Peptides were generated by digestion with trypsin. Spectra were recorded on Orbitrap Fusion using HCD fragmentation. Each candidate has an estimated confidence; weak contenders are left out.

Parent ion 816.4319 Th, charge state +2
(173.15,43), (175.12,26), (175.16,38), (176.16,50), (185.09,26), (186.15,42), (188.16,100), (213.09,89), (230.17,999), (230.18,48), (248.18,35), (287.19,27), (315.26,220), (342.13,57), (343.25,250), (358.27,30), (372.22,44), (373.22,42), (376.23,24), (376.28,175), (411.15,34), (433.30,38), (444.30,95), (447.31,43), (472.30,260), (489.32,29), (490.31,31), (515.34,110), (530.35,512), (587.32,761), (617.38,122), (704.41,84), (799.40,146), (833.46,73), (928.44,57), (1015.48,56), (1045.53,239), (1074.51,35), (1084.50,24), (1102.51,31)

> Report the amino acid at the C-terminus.
That is lysine (K).

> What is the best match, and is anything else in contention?
(tmt)-LEDPDESSPGK(tmt)
Estimated probability: 0.99

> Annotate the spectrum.
185.09 = internal-SP, 213.09 = internal-DP, 230.17 = cleaved tag, 315.26 = a1, 342.13 = internal-EDP, 343.25 = b1, 358.27 = y1-H2O, 376.28 = y1, 433.30 = y2, 444.30 = a2, 472.30 = b2, 530.35 = y3, 587.32 = b3, 617.38 = y4, 704.41 = y5, 799.40 = b5, 833.46 = y6, 928.44 = b6, 1015.48 = b7, 1045.53 = y8, 1074.51 = a8, 1084.50 = b8-H2O, 1102.51 = b8

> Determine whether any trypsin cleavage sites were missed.
Zero.

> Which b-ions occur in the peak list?
b1, b2, b3, b5, b6, b7 and b8.

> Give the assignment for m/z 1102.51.
That peak, m/z 1102.51, is b8: the first 8 residues (LEDPDESS), charge 1+.

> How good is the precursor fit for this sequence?
The computed m/z is 816.4301; the error is therefore +2.2 ppm.